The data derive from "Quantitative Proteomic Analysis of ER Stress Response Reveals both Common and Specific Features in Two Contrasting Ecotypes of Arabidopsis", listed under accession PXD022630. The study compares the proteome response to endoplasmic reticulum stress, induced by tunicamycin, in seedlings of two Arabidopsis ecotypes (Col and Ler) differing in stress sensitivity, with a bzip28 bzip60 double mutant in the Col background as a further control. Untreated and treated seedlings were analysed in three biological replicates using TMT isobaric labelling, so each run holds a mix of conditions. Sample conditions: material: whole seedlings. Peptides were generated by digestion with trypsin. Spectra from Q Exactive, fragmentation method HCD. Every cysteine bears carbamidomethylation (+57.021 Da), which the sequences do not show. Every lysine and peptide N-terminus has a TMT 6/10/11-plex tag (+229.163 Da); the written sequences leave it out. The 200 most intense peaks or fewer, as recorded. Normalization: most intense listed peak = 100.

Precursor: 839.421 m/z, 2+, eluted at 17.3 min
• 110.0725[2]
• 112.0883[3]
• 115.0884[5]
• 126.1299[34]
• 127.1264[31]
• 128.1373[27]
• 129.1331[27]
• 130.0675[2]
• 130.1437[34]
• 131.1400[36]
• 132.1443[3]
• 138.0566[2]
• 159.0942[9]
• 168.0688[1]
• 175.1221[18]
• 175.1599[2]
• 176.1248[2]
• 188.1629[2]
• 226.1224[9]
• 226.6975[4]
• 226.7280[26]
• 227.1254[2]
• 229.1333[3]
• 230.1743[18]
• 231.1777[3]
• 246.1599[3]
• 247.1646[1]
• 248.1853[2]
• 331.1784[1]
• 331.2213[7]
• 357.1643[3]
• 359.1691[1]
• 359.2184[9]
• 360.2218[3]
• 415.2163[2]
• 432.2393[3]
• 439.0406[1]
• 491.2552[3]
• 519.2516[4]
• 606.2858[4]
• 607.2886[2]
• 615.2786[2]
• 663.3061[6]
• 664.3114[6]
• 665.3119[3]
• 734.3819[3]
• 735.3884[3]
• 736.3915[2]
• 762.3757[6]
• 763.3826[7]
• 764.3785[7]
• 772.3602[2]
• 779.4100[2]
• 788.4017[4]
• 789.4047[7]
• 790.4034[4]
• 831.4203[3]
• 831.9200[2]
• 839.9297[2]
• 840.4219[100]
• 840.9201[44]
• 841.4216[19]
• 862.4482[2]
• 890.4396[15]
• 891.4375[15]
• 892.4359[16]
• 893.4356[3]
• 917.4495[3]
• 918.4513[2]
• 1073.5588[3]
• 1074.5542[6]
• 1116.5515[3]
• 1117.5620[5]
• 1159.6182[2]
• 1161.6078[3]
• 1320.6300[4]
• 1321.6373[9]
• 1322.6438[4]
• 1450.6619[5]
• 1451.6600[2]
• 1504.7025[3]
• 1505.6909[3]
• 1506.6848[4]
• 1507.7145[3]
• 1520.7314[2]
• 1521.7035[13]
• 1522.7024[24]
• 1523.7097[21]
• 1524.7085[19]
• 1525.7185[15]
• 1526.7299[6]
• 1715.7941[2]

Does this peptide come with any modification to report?
None to report.

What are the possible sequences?
ECSGVQPQMWAR
Posterior probability: 99%

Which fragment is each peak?
reporter ion	131.1400
reporter ion	130.1437
reporter ion	126.1299
reporter ion	127.1264
reporter ion	128.1373
reporter ion	129.1331
tag ion	230.1743
y1	175.1221
b6 iso2	892.4359
b6	890.4396
b6 iso1	891.4375
imm W	159.0942
b1	359.2184
a1	331.2213
b5	762.3757
b4	663.3061
y6	788.4017
b2	519.2516
b3	606.2858
tag ion iso1	231.1777
reporter ion iso1	132.1443
a5	734.3819
b1 iso1	360.2218
internal-PQM	357.1643
a2	491.2552
y2	246.1599
b6 iso3	893.4356
y2-17	229.1333
imm R-17	112.0883
y3	432.2393
a5 iso1	735.3884
y3-17	415.2163
a6	862.4482
y1 iso1	176.1248
a5 iso2	736.3915
b3 iso1	607.2886

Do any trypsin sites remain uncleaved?
None present.

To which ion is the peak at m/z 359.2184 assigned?
Identity of m/z 359.2184: b1 - the first residue (E), charge 1+.

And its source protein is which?
NADH dehydrogenase [ubiquinone] 1 alpha subcomplex subunit 2 (At5g47890, Q9FIJ2), residues 52 to 63.

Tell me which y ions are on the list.
y1, y2, y3 and y6.